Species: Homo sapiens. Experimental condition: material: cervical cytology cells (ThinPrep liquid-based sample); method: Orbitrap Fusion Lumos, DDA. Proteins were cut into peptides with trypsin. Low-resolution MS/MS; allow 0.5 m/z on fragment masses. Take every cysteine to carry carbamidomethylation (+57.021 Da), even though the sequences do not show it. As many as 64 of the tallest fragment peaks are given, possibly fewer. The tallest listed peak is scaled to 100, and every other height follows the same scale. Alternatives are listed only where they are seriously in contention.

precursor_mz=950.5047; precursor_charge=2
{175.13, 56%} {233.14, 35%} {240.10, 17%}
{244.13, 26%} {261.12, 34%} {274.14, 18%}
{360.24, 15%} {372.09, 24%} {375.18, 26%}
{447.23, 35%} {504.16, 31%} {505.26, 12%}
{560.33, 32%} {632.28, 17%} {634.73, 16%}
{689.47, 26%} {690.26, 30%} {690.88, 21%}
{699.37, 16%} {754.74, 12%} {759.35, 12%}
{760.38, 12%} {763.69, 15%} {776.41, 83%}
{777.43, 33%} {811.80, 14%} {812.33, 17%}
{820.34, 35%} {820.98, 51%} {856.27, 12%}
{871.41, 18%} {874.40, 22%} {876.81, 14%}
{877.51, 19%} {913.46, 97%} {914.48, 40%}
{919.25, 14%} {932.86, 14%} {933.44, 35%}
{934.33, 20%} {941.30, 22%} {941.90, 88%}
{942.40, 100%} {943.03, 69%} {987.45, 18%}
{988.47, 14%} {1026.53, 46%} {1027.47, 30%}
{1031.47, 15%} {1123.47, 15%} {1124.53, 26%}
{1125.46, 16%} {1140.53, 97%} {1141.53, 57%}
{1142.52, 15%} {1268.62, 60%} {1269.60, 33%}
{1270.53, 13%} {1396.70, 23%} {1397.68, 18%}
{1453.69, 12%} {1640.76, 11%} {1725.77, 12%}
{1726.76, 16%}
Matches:
* FLNEQKNLHSEISGKR - confident, 99%
Monoisotopic mass: 1898.9963 Da; Mass error: -0.7 ppm; Source protein: Desmoplakin (DSP, P15924); Residues: 926-941; Protein's organism: Homo sapiens; Measured neutral mass: 1898.995 Da
Fragment matches:
942.40 precursor-17^2+
1140.53 y10
913.46 y8
941.90 precursor-18^2+
776.41 y7
1268.62 y11
1141.53 y10 iso1
175.13 y1
1026.53 y9
914.48 y8 iso1
233.14 a2
820.34 y14^2+
447.23 y4
261.12 b2
777.43 y7 iso1
1269.60 y11 iso1
560.33 y5
504.16 b4
1027.47 y9 iso1
689.47 y6
1124.53 b9
375.18 b3
1396.70 y12
874.40 b7
1397.68 y12 iso1
987.45 b8
632.28 b5
1125.46 b9 iso1
1726.76 b15 iso1
634.73 y11^2+
699.37 y12^2+
360.24 y3
763.69 y13^2+
1123.47 y10-17
988.47 b8 iso1
505.26 b4 iso1
760.38 b6
1453.69 b12
1725.77 b15
759.35 y7-17
856.27 b7-18